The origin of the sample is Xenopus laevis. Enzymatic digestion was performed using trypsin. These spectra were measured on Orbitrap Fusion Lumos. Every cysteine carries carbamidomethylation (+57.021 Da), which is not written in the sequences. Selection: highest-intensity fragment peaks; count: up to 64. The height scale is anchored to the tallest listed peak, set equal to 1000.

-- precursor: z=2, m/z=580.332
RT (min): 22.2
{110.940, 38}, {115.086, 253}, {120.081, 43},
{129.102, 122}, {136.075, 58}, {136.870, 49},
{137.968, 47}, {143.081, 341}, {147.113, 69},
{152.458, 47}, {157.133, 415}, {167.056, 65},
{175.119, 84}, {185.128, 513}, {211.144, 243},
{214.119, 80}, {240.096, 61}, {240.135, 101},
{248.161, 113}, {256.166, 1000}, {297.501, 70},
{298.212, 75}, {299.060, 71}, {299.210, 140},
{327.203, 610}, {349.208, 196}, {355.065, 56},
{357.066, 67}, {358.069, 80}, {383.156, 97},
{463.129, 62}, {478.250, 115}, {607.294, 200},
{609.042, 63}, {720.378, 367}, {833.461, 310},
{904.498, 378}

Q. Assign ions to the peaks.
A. {"y1": 147.113, "y2": 248.161, "y3": 349.208, "y4": 478.250, "y5": 607.294, "y6": 720.378, "y7": 833.461, "y8": 904.498, "b2": 143.081, "b3": 256.166, "b4": 327.203, "y1-H2O": 129.102, "a2": 115.086, "a4": 299.210, "internal-AI-CO": 157.133, "internal-AI": 185.128, "internal-IAI": 298.212}

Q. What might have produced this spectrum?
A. AAIAILEETTK
Probability: 99%

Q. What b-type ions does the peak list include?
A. b2, b3 and b4.

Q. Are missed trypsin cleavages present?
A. No site was missed.

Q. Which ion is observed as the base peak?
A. Ion: b3. m/z: 256.166. Corresponds to the first 3 residues (AAI), charge 1+.